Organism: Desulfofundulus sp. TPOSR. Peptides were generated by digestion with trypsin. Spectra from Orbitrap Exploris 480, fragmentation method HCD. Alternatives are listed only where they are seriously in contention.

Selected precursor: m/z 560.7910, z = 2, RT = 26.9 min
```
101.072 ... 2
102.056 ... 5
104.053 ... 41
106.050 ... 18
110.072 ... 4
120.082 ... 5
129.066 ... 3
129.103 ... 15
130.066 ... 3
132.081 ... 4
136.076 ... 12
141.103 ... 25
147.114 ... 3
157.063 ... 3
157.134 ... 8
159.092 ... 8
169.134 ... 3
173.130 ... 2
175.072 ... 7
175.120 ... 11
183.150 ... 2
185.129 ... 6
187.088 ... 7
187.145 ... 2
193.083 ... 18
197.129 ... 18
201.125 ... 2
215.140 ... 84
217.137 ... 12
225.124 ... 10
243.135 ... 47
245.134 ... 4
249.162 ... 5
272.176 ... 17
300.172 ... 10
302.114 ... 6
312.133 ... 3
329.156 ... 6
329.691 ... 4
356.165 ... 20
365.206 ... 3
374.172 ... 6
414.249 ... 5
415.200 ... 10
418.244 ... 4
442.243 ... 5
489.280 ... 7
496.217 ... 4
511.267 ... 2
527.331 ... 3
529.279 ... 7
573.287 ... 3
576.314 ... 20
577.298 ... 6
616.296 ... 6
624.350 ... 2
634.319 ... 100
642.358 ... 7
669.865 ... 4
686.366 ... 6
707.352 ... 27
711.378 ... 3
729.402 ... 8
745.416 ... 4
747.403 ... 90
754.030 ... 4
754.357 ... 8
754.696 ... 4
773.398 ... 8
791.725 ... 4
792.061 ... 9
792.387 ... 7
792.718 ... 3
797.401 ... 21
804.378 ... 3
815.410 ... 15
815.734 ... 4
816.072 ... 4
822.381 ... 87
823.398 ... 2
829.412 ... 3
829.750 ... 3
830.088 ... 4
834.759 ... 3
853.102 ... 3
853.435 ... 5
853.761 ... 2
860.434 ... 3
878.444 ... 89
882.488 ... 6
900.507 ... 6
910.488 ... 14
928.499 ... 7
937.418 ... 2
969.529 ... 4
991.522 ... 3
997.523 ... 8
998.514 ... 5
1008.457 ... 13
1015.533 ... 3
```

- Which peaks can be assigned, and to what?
  a1 = 102.056; Imm-M = 104.053; y1 = 106.050; int(LS-CO) = 173.130; y2-H2O = 175.072; y2 = 193.083; int(LS) = 201.125; a2 = 215.140; int(LM-CO) = 217.137; b2-H2O = 225.124; b2 = 243.135; int(LM) = 245.134; int(GRD) = 329.156; b3-H2O = 356.165; b3 = 374.172; int(LGRD) = 442.243; y5 = 577.298; y6 = 634.319; y7 = 747.403; b7-H2O = 797.401; b7 = 815.410; y8-H2O = 860.434; y8 = 878.444; a8 = 900.507; b8-H2O = 910.488; b8 = 928.499; y9 = 991.522; b9-H2O = 997.523; b9-NH3 = 998.514; b9 = 1015.533

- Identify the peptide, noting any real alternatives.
  ELMLGRDLSS
Est. probability: 0.99

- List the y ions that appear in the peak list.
  y1, y2, y5, y6, y7, y8 and y9.

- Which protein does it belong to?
  Uncharacterized protein (SAMN02745219_00416, A0A1M6BJK9, Desulfofundulus thermosubterraneus), residues 55 to 64.

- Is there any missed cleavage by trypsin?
  Missed cleavage count: 1; located after R6.